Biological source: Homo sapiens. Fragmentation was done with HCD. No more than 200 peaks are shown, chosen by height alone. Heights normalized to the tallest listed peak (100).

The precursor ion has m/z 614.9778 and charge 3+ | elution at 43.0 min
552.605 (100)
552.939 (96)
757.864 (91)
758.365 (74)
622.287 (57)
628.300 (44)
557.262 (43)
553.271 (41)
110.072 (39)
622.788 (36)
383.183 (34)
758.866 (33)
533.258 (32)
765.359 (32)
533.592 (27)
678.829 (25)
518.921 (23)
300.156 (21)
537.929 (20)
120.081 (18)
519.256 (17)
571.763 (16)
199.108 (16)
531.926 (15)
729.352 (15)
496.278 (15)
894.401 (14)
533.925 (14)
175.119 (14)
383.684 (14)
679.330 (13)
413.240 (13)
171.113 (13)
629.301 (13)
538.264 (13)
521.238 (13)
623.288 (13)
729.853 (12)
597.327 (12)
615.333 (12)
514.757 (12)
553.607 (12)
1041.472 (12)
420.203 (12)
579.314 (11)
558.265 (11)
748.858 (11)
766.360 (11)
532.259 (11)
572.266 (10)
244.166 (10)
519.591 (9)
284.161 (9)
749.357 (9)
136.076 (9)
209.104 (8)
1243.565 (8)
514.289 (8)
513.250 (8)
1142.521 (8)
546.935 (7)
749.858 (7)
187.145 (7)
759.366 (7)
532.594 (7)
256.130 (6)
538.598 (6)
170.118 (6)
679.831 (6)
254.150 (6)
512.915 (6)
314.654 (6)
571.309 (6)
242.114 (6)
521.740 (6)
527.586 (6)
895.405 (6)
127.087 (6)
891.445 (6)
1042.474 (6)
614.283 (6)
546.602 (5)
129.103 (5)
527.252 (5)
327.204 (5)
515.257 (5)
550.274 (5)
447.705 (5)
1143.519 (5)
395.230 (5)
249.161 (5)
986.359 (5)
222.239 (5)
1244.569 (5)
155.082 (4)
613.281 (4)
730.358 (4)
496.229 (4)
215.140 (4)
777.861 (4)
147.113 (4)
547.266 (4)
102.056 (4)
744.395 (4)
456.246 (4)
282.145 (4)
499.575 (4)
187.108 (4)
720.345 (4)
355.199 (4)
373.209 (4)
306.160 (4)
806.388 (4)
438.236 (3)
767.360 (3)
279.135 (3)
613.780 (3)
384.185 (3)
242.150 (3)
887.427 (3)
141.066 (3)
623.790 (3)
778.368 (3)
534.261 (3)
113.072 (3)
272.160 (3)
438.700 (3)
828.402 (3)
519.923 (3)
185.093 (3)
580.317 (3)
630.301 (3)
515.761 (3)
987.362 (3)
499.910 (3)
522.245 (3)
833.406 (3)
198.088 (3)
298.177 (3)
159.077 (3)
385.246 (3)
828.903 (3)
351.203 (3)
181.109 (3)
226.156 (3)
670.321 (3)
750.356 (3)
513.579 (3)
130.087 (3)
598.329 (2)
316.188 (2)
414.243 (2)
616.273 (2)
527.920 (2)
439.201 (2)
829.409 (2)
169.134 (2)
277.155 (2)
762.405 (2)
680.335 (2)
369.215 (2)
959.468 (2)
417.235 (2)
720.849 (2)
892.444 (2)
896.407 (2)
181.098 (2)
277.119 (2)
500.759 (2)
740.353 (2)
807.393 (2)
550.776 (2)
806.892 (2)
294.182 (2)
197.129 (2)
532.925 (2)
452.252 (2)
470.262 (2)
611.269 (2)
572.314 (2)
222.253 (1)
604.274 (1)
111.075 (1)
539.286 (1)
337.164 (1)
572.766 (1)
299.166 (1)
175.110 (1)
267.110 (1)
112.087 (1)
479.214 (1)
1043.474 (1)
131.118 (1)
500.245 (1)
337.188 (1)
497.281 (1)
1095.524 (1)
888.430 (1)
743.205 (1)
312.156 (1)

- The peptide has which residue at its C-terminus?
  Arginine, R.

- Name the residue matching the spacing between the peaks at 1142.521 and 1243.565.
  Observed difference: 101.044. Matching residue: threonine (T). Residue mass: 101.048.

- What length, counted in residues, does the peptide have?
  16 amino acid residues.

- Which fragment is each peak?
  175.119	y1 +R
306.160	y2 +M
420.203	y3 +N
557.262	y4 +H
279.135	y4++
628.300	y5 +A
314.654	y5++
765.359	y6 +H
383.183	y6++
894.401	y7 +E
447.705	y7++
1041.472	y8 +F
521.238	y8++
1142.521	y9 +T
571.763	y9++
1243.565	y10 +T
622.287	y10++
678.829	y11++ +I
729.352	y12++ +T
757.864	y13++ +G
611.269	y5-NH3
438.700	y7-H2O++
613.281	y10-H2O++
670.321	y11-NH3++
720.345	y12-H2O++
748.858	y13-H2O++
369.215	b4-NH3
470.262	b5-NH3
141.066	TG-H2O internal
159.077	TG internal
181.109	HA-CO internal
187.145	TI-CO internal
197.129	TI-H2O internal
209.104	HA internal
215.140	TI internal
254.150	GTI-H2O internal
267.110	EH internal
272.160	GTI internal
277.119	FE internal
298.177	TIT-H2O internal
316.188	TIT internal
373.209	TGTI internal
417.235	TITT internal
479.214	TTFE internal
102.056	imm E
110.072	imm H
112.087	imm R-NH3
120.081	imm F
111.075	imm H isotope
383.684	y6++ isotope
384.185	y6++ 2nd isotope
439.201	y7-H2O++ isotope
521.740	y8++ isotope
522.245	y8++ 2nd isotope
558.265	y4 isotope
572.266	y9++ isotope
572.766	y9++ 2nd isotope
613.780	y10-H2O++ isotope
622.788	y10++ isotope
623.288	y10++ 2nd isotope
623.790	y10++ 3rd isotope
629.301	y5 isotope
630.301	y5 2nd isotope
679.330	y11++ isotope
679.831	y11++ 2nd isotope
680.335	y11++ 3rd isotope
720.849	y12-H2O++ isotope
729.853	y12++ isotope
730.358	y12++ 2nd isotope
749.357	y13-H2O++ isotope
749.858	y13-H2O++ 2nd isotope
750.356	y13-H2O++ 3rd isotope
758.365	y13++ isotope
758.866	y13++ 2nd isotope
759.366	y13++ 3rd isotope
766.360	y6 isotope
767.360	y6 2nd isotope
895.405	y7 isotope
896.407	y7 2nd isotope
1042.474	y8 isotope
1043.474	y8 2nd isotope
1143.519	y9 isotope
1244.569	y10 isotope

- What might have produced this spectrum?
  - VKTGTITTFEHAHNMR: fairly high, 90%

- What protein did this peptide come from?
  Elongation factor 2 (EEF2, P13639), residues 480 to 495.

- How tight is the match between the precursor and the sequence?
  The calculated m/z is 614.9808, so the error is -4.9 ppm.

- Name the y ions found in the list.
  y1, y2, y3, y4, y5, y6, y7, y8, y9, y10, y11, y12 and y13.

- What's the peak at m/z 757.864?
  That's y13++ at m/z 757.864, in other words the last 13 residues (GTITTFEHAHNMR), charge 2+.